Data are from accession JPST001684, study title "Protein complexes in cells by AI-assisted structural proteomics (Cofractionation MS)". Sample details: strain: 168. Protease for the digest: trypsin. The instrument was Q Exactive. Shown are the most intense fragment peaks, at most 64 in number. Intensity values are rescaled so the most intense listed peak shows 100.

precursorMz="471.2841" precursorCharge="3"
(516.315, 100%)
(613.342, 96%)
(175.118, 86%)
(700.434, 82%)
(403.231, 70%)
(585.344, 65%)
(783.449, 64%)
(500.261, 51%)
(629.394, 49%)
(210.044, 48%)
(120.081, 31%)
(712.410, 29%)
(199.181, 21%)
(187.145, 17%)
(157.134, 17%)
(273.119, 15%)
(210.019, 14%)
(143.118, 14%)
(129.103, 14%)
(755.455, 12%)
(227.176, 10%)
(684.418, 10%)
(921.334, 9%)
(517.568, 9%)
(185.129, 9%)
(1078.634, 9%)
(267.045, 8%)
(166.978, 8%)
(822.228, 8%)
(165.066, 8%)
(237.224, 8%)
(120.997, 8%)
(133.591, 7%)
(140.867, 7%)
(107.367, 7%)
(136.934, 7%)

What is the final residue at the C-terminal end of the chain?
R, arginine.

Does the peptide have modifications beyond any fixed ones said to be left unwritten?
Nope.

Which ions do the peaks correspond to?
175.118 -> y1, 403.231 -> y3, 516.315 -> y4, 629.394 -> y5, 700.434 -> y6, 500.261 -> b5, 613.342 -> b6, 712.410 -> b7, 783.449 -> b8, 273.119 -> y2-NH3, 585.344 -> a6, 684.418 -> a7, 755.455 -> a8, 157.134 -> int(AI-CO), 185.129 -> int(AI), 199.181 -> int(IL-CO), 227.176 -> int(IL)

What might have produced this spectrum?
RQASGIVAILLDR
Match probability: 99%

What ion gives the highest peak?
mz=516.315; ion=y4; description=the last 4 residues (LLDR), charge 1+